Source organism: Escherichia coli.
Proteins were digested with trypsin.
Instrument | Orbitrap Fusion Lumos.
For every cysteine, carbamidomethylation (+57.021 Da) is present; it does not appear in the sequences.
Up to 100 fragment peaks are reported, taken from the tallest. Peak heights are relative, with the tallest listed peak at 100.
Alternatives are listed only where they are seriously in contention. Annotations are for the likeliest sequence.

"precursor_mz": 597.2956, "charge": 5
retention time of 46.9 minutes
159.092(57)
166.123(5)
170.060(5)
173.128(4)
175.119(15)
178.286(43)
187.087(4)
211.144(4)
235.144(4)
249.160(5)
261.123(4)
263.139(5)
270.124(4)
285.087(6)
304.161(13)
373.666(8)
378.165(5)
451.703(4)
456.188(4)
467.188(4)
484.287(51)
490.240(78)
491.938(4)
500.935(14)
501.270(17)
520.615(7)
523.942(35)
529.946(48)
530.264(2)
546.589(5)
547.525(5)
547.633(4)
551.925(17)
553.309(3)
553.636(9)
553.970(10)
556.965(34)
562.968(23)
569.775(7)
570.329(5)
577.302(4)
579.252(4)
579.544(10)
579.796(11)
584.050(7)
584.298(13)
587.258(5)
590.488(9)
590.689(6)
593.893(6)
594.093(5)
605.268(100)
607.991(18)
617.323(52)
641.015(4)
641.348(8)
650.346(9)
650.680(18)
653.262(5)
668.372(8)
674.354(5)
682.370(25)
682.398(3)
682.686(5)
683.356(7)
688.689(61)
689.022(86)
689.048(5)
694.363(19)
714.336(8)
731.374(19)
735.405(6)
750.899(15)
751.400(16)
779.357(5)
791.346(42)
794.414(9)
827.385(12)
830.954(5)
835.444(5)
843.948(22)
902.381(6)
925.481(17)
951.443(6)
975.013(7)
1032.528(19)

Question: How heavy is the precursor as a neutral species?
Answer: The neutral mass is 2981.442 Da, from (m/z − 1.00728) × 5.

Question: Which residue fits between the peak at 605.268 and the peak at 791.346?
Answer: The spacing comes out at 186.078. That corresponds to tryptophan (W), residue mass 186.079.

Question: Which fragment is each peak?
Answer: {"imm. W": 159.092, "y1": 175.119, "internal-PL": 211.144, "internal-VY-CO": 235.144, "internal-VY": 263.139, "y2": 304.161, "internal-YVD": 378.165, "y3": 490.240, "b13³⁺": 500.935, "b13³⁺ 13C": 501.270, "b14³⁺": 529.946, "b5": 553.309, "b15³⁺": 562.968, "b10²⁺": 577.302, "y4-H2O": 587.258, "p-NH3⁵⁺": 593.893, "p-NH3⁵⁺ 13C": 594.093, "y4": 605.268, "b16³⁺": 617.323, "b17³⁺": 650.346, "b17³⁺ 13C": 650.680, "b12²⁺": 682.370, "b18³⁺": 688.689, "b18³⁺ 13C": 689.022, "b19³⁺": 731.374, "b13²⁺": 750.899, "b13²⁺ 13C": 751.400, "y5": 791.346, "b14²⁺": 794.414, "b15-NH3²⁺": 835.444, "b15²⁺": 843.948, "y6-NH3": 902.381, "b16²⁺": 925.481, "b17²⁺": 975.013, "b18²⁺": 1032.528}

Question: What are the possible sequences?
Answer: ALRPDEDRLSPLHSVYVDQWDWER
Probability correct: 99%